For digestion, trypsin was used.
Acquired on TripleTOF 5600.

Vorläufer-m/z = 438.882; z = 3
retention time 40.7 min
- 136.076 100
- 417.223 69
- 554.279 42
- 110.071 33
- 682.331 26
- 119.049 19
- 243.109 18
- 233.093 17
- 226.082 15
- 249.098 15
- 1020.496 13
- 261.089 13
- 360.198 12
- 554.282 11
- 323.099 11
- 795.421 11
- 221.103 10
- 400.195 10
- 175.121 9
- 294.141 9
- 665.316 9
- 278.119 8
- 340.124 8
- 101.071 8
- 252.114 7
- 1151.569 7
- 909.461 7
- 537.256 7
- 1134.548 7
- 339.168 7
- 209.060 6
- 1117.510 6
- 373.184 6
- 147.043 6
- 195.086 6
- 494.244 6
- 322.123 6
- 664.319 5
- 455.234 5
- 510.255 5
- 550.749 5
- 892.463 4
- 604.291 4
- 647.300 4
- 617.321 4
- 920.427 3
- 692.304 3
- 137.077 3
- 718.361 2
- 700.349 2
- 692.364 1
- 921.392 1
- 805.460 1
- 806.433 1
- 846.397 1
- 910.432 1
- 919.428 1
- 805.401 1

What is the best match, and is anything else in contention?
YNQNLQHGGGAR (secure)

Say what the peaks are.
imm(Q) 101.071, imm(H) 110.071, imm(Y) 136.076, imm(Y)+i 137.077, y1 175.121, internal-HG 195.086, internal-NQ 243.109, b2-NH3 261.089, y4 360.198, y5-NH3 400.195, y5 417.223, y9²⁺ 455.234, y6-NH3 537.256, y6 554.279, y7-NH3 665.316, y7 682.331, y8 795.421, y9 909.461, y10-NH3 1020.496, y11-NH3 1134.548, y11 1151.569